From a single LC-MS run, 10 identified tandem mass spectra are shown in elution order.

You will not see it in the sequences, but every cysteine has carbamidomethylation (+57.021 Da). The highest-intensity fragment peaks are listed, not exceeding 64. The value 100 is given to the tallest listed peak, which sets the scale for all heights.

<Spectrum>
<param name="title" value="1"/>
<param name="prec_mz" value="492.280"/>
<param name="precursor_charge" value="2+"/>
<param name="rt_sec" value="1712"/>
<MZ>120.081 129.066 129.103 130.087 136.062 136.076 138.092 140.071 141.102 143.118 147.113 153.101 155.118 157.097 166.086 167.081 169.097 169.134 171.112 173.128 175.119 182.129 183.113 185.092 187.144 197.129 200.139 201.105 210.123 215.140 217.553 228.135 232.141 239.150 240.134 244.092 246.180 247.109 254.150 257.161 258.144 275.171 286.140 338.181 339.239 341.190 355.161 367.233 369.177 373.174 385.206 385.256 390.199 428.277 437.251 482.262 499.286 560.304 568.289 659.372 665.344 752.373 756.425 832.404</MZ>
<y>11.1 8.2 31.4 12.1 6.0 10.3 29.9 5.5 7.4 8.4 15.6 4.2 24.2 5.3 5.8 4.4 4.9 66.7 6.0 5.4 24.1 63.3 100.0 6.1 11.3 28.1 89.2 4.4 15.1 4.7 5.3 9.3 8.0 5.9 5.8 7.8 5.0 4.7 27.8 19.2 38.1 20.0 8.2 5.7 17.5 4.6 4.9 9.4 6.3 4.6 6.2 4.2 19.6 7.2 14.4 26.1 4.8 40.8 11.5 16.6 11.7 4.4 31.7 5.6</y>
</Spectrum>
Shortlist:
1) QVPVGIDQK 0.99
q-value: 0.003
Organism: Proteus mirabilis
Cleavage: one end was not made by the enzyme
Order taken from the database: Q1-V2, G5-I6
Labelled peaks: 147.113 -> y1, 275.171 -> y2, 390.199 -> y3, 560.304 -> y5, 659.372 -> y6, 756.425 -> y7, 228.135 -> b2, 129.103 -> y1-H2O, 130.087 -> y1-NH3, 257.161 -> y2-H2O, 258.144 -> y2-NH3, 373.174 -> y3-NH3, 210.123 -> b2-H2O, 200.139 -> a2, 254.150 -> PVG internal, 286.140 -> GID internal, 367.233 -> PVGI internal, 385.206 -> VGID internal, 482.262 -> PVGID internal

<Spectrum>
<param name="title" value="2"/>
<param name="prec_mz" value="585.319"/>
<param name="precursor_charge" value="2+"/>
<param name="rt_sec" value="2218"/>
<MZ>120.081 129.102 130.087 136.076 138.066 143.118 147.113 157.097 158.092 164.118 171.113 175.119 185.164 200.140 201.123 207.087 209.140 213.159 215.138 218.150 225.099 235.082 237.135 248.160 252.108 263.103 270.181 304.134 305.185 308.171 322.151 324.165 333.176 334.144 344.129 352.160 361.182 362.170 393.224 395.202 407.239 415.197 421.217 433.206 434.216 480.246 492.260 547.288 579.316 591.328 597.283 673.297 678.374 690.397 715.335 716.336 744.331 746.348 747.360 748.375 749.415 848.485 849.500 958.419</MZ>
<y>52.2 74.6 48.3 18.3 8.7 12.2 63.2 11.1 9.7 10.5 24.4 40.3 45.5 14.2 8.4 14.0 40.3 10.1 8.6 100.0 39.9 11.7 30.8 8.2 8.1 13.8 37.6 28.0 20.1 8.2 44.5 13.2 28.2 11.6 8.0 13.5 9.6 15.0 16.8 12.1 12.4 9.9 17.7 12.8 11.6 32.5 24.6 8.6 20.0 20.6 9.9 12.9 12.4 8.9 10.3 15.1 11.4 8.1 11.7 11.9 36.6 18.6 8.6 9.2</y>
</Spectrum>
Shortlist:
1) PSHVAVVFDAK 0.99
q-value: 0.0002
Organism: Proteus mirabilis
Order taken from the database: P1-H3
Labelled peaks: 147.113 -> y1, 218.150 -> y2, 333.176 -> y3, 480.246 -> y4, 579.316 -> y5, 678.374 -> y6, 749.415 -> y7, 848.485 -> y8, 322.151 -> b3, 421.217 -> b4, 492.260 -> b5, 591.328 -> b6, 690.397 -> b7, 129.102 -> y1-H2O, 130.087 -> y1-NH3, 200.140 -> y2-H2O, 201.123 -> y2-NH3, 157.097 -> a2, 393.224 -> a4, 143.118 -> VA-CO internal, 171.113 -> VA internal, 207.087 -> SH-H2O internal, 209.140 -> HV-CO internal, 225.099 -> SH internal, 237.135 -> HV internal, 263.103 -> FD internal, 270.181 -> VAV internal, 308.171 -> HVA internal, 324.165 -> SHV internal, 362.170 -> VFD internal, 395.202 -> SHVA internal, 407.239 -> HVAV internal, 433.206 -> VFDA internal, 120.081 -> immonium F

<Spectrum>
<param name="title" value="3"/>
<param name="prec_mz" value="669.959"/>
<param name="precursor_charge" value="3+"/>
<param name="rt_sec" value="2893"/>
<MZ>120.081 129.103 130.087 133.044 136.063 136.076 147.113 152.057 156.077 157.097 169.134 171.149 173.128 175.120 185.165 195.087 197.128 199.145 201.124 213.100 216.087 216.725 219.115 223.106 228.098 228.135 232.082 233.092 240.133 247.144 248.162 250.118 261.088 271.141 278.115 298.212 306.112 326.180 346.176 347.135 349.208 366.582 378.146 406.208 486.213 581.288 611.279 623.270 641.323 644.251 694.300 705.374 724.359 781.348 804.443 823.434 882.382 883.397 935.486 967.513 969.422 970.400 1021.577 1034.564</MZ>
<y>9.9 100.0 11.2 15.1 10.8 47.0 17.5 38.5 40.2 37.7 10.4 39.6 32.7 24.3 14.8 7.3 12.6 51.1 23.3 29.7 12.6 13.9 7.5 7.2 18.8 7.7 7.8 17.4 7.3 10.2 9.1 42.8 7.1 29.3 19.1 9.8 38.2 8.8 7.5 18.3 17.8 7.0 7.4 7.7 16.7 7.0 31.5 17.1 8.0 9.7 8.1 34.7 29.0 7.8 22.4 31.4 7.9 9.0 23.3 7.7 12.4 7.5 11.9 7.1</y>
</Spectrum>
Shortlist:
1) GVNYSISSACSTSAHCIGH 0.99
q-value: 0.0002
Organism: Proteus mirabilis
Cleavage: one end was not made by the enzyme
Order taken from the database: G1-V2, Y4-C10
Labelled peaks: 156.077 -> y1, 213.100 -> y2, 326.180 -> y3, 486.213 -> y4, 623.270 -> y5, 694.300 -> y6, 781.348 -> y7, 882.382 -> y8, 969.422 -> y9, 157.097 -> b2, 271.141 -> b3, 195.087 -> y2-H2O, 129.103 -> a2, 133.044 -> immonium C(cam), 136.076 -> immonium Y

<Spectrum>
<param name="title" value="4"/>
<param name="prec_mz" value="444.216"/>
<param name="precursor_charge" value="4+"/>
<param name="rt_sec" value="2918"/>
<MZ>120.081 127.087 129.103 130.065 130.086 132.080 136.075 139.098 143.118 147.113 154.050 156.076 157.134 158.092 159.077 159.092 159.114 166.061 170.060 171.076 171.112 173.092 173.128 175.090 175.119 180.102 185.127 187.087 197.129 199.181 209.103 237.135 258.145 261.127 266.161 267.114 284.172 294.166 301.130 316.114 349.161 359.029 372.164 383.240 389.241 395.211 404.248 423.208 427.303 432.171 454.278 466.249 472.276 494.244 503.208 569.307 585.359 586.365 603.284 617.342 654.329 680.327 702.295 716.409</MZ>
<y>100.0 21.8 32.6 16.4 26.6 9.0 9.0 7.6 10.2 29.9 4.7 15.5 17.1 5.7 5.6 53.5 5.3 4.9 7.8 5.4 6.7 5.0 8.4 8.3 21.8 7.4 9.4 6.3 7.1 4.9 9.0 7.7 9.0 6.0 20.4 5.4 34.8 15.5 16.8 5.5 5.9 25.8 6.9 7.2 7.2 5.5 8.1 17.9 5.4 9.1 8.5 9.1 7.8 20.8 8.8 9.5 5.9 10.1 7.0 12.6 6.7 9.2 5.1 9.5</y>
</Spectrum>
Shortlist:
1) LAMYHAQNFEDAVHK 0.99
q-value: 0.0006
Organism: Proteus mirabilis
Cleavage: one end was not made by the enzyme
Order taken from the database: L1-A2, M3-N8, F9-E10
Labelled peaks: 147.113 -> y1, 284.172 -> y2, 383.240 -> y3, 454.278 -> y4, 569.307 -> y5, 423.208 -> y7^2+, 185.127 -> b2, 603.284 -> b10^2+, 129.103 -> y1-H2O, 130.086 -> y1-NH3, 266.161 -> y2-H2O, 680.327 -> y6-H2O, 157.134 -> a2, 316.114 -> EDA internal, 372.164 -> YHA internal, 432.171 -> MYH internal, 503.208 -> AMYH internal, 120.081 -> immonium F, 136.075 -> immonium Y

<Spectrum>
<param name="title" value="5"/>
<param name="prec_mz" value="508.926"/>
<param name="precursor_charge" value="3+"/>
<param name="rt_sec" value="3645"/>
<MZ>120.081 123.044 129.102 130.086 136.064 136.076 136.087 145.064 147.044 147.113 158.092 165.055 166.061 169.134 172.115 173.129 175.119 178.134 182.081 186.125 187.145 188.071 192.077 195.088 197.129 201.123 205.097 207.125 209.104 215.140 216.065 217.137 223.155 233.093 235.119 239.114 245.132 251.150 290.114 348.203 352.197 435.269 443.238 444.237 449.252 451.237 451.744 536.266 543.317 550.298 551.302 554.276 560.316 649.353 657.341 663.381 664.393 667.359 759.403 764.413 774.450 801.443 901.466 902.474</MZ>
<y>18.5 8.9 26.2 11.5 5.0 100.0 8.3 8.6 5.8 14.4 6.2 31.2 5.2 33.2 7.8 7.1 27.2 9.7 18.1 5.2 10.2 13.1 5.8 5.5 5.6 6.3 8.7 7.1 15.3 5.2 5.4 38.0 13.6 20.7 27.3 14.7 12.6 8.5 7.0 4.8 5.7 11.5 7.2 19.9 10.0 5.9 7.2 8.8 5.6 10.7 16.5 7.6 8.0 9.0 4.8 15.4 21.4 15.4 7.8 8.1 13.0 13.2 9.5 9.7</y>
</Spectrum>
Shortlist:
1) LMAHTLPHIASGNY 0.85
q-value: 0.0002
Organism: Proteus mirabilis
Cleavage: one end was not made by the enzyme
Order taken from the database: L1-M2, A3-T5, I9-N13
Labelled peaks: 182.081 -> y1, 245.132 -> b2, 554.276 -> b5, 667.359 -> b6, 764.413 -> b7, 901.466 -> b8, 451.237 -> b8^2+, 536.266 -> b5-H2O, 649.353 -> b6-H2O, 217.137 -> a2, 348.203 -> LPH internal, 352.197 -> HTL internal, 449.252 -> HTLP internal, 136.076 -> immonium Y, 902.474 -> b8 iso1

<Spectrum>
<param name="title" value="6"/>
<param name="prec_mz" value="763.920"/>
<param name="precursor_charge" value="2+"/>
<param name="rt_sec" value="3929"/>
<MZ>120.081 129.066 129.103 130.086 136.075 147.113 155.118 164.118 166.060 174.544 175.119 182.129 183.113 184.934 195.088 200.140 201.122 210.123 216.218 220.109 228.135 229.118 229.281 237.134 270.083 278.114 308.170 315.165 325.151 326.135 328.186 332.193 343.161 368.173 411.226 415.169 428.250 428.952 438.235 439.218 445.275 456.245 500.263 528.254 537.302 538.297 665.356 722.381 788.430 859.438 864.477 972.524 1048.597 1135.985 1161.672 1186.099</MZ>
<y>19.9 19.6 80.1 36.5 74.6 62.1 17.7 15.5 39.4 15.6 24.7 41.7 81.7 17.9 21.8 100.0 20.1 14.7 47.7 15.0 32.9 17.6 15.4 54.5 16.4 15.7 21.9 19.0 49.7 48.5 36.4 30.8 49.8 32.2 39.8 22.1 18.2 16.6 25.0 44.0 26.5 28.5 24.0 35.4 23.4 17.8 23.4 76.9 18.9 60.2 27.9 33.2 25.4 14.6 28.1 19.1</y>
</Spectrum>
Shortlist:
1) QVDLVIHGGYLGQK 0.99
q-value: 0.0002
Organism: Proteus mirabilis
Order taken from the database: Q1-V2, G9-Y10, G12-Q13
Labelled peaks: 147.113 -> y1, 332.193 -> y3, 445.275 -> y4, 665.356 -> y6, 722.381 -> y7, 859.438 -> y8, 972.524 -> y9, 228.135 -> b2, 343.161 -> b3, 456.245 -> b4, 129.103 -> y1-H2O, 130.086 -> y1-NH3, 428.250 -> y4-NH3, 210.123 -> b2-H2O, 325.151 -> b3-H2O, 326.135 -> b3-NH3, 438.235 -> b4-H2O, 439.218 -> b4-NH3, 537.302 -> b5-H2O, 788.430 -> b7-NH3, 200.140 -> a2, 315.165 -> a3, 195.088 -> HG internal, 201.122 -> DL-CO internal, 229.118 -> DL internal, 278.114 -> GGY internal, 308.170 -> IHG internal, 328.186 -> VDL internal, 415.169 -> HGGY internal, 136.075 -> immonium Y

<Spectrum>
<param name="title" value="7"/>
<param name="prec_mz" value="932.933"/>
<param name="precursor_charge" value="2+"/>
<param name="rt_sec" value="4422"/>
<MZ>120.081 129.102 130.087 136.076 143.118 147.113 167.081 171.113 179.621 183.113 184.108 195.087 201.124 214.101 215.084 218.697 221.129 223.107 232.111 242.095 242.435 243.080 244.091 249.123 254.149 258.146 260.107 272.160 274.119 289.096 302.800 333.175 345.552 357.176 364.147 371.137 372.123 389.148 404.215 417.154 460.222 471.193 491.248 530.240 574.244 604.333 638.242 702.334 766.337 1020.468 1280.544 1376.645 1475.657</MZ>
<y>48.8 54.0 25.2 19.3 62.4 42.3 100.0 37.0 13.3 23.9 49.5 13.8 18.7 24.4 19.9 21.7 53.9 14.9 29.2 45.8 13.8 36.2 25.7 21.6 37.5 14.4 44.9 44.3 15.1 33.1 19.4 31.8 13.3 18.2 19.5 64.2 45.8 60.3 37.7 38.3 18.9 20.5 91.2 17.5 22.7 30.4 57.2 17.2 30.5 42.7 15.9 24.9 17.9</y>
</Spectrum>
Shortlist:
1) QMEVGADICQQISAGEK with an M+1 precursor 0.99
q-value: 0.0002
Organism: Proteus mirabilis
Order taken from the database: Q1-M2, G5-I8, C9-Q11, G15-E16
Labelled peaks: 147.113 -> y1, 333.175 -> y3, 404.215 -> y4, 491.248 -> y5, 604.333 -> y6, 1020.468 -> y9, 1376.645 -> y13, 260.107 -> b2, 389.148 -> b3, 129.102 -> y1-H2O, 130.087 -> y1-NH3, 258.146 -> y2-H2O, 242.095 -> b2-H2O, 243.080 -> b2-NH3, 371.137 -> b3-H2O, 372.123 -> b3-NH3, 471.193 -> b4-NH3, 232.111 -> a2, 244.091 -> GAD internal, 254.149 -> ISA-H2O internal, 272.160 -> ISA internal, 357.176 -> EVGA internal, 417.154 -> CQQ internal, 530.240 -> ICQQ internal

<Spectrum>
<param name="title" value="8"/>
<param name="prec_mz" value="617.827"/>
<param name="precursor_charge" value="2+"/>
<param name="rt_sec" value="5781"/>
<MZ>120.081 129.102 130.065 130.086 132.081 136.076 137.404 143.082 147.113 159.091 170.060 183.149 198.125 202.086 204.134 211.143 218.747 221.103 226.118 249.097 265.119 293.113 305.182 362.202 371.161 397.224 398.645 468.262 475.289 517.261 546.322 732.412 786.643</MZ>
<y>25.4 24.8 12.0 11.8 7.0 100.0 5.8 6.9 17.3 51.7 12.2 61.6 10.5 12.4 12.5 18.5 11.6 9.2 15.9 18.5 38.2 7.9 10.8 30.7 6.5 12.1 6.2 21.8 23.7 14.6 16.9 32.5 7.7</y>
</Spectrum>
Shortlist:
1) YEPIWAIGTGK 0.99
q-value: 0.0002
Organism: Proteus mirabilis
Cleavage: one end was not made by the enzyme
Order taken from the database: Y1-E2, P3-I4
Labelled peaks: 147.113 -> y1, 204.134 -> y2, 305.182 -> y3, 362.202 -> y4, 475.289 -> y5, 546.322 -> y6, 732.412 -> y7, 293.113 -> b2, 129.102 -> y1-H2O, 130.086 -> y1-NH3, 265.119 -> a2, 183.149 -> PI-CO internal, 211.143 -> PI internal, 397.224 -> PIW internal, 468.262 -> PIWA internal, 136.076 -> immonium Y, 159.091 -> immonium W

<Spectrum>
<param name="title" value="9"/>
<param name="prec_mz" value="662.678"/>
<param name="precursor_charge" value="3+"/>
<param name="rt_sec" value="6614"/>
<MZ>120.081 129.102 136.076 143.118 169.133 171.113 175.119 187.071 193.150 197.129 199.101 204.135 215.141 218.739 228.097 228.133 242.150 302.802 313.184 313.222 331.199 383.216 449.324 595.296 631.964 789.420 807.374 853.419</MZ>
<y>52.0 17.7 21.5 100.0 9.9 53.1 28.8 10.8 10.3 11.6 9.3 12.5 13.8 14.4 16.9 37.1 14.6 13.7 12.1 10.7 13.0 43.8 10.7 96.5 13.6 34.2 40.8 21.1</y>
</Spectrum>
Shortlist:
1) AVGLAGLFLEAHPDPDHAR 0.90
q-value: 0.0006
Organism: Proteus mirabilis
Cleavage: one end was not made by the enzyme
Order taken from the database: A1-V2, L4-H12, P13-D14, P15-D16, H17-A18
Labelled peaks: 175.119 -> y1, 383.216 -> y3, 595.296 -> y5, 807.374 -> y7, 171.113 -> b2, 228.133 -> b3, 143.118 -> a2, 242.150 -> GLA internal, 120.081 -> immonium F

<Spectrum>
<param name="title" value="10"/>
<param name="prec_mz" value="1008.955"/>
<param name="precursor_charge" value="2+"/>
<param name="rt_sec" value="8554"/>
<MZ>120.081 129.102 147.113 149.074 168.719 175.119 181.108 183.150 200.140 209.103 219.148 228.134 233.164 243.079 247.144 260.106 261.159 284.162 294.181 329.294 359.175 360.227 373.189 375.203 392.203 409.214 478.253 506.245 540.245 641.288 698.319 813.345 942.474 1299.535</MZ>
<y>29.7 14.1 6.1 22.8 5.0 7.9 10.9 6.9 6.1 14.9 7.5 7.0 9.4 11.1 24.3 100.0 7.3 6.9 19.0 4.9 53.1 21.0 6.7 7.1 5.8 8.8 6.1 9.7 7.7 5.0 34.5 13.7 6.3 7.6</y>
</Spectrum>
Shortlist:
1) MQVFLVGGEENN(deam)GTMDFK 0.90
Organism: Proteus mirabilis
Order taken from the database: M1-Q2, L5-N11
Labelled peaks: 147.113 -> y1, 294.181 -> y2, 409.214 -> y3, 540.245 -> y4, 641.288 -> y5, 698.319 -> y6, 813.345 -> y7, 260.106 -> b2, 359.175 -> b3, 506.245 -> b4, 129.102 -> y1-H2O, 243.079 -> b2-NH3, 200.140 -> QV-CO internal, 219.148 -> VF-CO internal, 228.134 -> QV internal, 233.164 -> FL-CO internal, 247.144 -> VF internal, 261.159 -> FL internal, 360.227 -> VFL internal, 375.203 -> QVF internal, 120.081 -> immonium F

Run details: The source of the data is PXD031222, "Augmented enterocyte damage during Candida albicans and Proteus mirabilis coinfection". Species listed for the study: Candida albicans and Proteus mirabilis HI4320. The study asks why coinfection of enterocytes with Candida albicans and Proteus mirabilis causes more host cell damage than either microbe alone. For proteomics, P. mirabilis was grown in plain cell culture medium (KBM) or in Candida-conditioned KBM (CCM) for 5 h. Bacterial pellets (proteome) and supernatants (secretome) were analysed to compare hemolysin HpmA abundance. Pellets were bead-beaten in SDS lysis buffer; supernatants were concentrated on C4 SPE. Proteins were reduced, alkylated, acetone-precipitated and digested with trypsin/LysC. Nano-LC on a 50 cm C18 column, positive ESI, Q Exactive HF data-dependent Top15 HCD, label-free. The sample: strain: HI4320; medium: KBM cell culture medium; treatment: none (unconditioned medium); time: 5 h. The protein sample was treated with trypsin for digestion. Acquisition instrument: Q Exactive HF.